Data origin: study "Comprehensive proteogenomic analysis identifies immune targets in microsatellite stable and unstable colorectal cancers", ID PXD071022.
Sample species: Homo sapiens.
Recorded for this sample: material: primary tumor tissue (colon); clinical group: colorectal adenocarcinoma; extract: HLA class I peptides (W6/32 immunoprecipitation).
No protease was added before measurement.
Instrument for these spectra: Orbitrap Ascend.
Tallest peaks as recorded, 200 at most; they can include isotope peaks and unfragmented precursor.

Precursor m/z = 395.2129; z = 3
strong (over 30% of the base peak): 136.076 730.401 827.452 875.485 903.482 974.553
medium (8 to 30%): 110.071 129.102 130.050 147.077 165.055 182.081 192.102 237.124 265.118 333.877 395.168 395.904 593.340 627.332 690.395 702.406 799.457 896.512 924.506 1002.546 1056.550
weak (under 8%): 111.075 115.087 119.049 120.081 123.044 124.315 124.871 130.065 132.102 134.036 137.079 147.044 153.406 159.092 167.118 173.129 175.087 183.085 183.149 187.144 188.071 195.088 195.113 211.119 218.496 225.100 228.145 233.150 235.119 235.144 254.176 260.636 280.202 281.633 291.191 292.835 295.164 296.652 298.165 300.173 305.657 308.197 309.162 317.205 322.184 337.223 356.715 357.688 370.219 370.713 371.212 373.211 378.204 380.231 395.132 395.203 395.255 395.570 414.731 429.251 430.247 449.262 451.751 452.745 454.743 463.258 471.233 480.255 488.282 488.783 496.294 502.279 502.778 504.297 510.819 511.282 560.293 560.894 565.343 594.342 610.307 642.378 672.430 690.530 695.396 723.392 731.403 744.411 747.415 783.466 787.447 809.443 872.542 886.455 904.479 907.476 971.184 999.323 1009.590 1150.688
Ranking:
- ARNERIYVY	0.99
Mods: none | Intensity explained: 37% | Cleavages seen: 6 of 8 | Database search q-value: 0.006 | Source protein: Ankyrin repeat and LEM domain-containing protein 2 (ANKLE2, Q86XL3) | Residues: 211-219 | Precursor neutral mass: 1182.617 Da
Matched peaks:
m/z 136.08: immonium Y
m/z 137.08: immonium Y isotope
m/z 182.08: y1
m/z 183.09: y1 isotope
m/z 211.12: b2-17
m/z 228.15: b2
m/z 305.66: b5-17(2+)
m/z 370.71: b6(2+)
m/z 371.21: b6(2+) isotope
m/z 471.23: b4
m/z 610.31: b5-17
m/z 627.33: b5
m/z 723.39: b6-17
m/z 875.49: a7
m/z 886.46: b7-17
m/z 903.48: b7
m/z 904.48: b7 isotope
m/z 974.55: a8
m/z 1002.55: b8